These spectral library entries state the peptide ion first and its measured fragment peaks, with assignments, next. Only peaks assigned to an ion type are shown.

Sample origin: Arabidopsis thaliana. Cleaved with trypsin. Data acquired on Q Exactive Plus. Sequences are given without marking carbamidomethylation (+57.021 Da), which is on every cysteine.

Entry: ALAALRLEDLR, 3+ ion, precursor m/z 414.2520
112.088,15 "R-NH3 immonium"
115.087,43 "internal AA-CO"
143.081,12 "internal AA"
157.133,712 "a2"
158.092,35 "y1-NH3"
175.119,140 "y1"
185.129,190 "b2"
256.167,26 "b3"
271.177,34 "y2-NH3"
288.202,999 "y2"
403.225,18 "y3"
412.268,17 "internal AALR"
493.290,41 "y8^2"
528.813,249 "y9^2"
532.267,15 "y4"
585.359,13 "y10^2"
585.856,16 "y10^2 isotope"
627.345,26 "y5-H2O"
645.359,25 "y5"
784.430,23 "y6-NH3"
897.514,11 "y7-NH3"
How sure: very strong